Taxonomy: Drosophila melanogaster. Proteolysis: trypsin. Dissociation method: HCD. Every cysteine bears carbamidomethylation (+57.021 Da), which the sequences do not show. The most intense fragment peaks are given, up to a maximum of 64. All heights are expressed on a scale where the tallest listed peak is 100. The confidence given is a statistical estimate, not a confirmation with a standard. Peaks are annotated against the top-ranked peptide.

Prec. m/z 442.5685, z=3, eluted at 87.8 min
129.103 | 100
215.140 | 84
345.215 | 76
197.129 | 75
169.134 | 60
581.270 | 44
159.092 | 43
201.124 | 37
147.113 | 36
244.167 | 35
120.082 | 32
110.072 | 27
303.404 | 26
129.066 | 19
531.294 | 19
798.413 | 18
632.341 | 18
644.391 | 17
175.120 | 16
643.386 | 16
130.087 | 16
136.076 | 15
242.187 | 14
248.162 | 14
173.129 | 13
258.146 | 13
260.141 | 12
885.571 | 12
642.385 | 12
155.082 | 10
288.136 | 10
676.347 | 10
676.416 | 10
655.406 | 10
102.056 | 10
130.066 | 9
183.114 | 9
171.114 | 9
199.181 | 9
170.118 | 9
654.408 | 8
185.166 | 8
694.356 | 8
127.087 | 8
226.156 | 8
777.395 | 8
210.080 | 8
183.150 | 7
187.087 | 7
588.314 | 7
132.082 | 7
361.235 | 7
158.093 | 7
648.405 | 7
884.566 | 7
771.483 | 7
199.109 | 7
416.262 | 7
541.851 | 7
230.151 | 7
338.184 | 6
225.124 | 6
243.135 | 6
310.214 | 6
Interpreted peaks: 147.113 [y1], 248.162 [y2], 345.215 [y3], 531.294 [y4], 632.341 [y5], 201.124 [b2], 338.184 [b3], 581.270 [b6], 694.356 [b7], 129.103 [y1-H2O], 130.087 [y1-NH3], 230.151 [y2-H2O], 183.114 [b2-H2O], 676.347 [b7-H2O], 777.395 [b8-H2O], 173.129 [a2], 110.072 [Imm-H], 159.092 [Imm-W]
Peptide candidates: {"SLHDAGITWPTK": 0.99}
Molecular formula: C60H92N16O18 | Calculated mass: 1324.6776 Da | Error: +4.6 ppm | Explained intensity: 41% | Bond coverage: 8 of 11 | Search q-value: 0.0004 | Protein match: Alpha-mannosidase (LManII, Q8IPB7) | Residues: 345-356 | Organism: Drosophila melanogaster | Measured neutral mass: 1324.684 Da